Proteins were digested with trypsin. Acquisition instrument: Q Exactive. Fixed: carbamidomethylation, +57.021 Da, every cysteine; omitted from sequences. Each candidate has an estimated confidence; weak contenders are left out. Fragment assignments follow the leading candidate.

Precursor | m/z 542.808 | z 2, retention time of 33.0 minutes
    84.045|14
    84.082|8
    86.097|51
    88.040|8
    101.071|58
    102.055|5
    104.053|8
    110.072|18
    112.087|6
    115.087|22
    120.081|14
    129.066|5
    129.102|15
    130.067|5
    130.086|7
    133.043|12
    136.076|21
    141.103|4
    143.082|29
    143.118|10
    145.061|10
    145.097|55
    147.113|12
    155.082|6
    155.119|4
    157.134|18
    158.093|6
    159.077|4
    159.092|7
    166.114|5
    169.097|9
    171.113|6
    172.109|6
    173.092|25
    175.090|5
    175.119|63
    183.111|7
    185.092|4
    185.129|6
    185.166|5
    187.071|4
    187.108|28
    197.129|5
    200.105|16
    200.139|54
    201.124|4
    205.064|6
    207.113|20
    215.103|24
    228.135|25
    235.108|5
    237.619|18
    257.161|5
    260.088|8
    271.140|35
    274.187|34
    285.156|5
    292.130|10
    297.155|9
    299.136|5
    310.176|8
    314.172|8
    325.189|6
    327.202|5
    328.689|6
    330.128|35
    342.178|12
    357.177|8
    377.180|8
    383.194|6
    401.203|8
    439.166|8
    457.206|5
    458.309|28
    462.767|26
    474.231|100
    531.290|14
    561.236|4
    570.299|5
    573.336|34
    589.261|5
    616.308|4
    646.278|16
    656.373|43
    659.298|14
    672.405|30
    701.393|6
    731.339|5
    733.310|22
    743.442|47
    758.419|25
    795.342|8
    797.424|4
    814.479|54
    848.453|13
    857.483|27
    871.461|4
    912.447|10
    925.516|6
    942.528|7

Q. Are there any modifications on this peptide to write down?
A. The answer is no.

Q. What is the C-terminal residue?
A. That is arginine (R).

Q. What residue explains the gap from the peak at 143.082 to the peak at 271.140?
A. The residue matching the gap of 128.058 is glutamine (Q), residue mass 128.059.

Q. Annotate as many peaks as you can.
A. y1 (175.119), y2 (274.187), y4 (458.309), y5 (573.336), y6 (672.405), y7 (743.442), y8 (814.479), b2 (143.082), b3 (271.140), b4 (342.178), y1-NH3 (158.093), y2-NH3 (257.161), y9-NH3 (925.516), y9-H2O²⁺ (462.767), a2 (115.087), AAVD internal (357.177), immonium Q-NH3 (84.045), immonium L/I (86.097), immonium D (88.040), immonium Q (101.071), immonium R-NH3 (112.087)

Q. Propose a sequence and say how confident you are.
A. AAQAAVDAIVR
Match probability: 99%

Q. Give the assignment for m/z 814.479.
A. The peak at m/z 814.479 is the ion y8, which here means the last 8 residues (AAVDAIVR), charge 1+.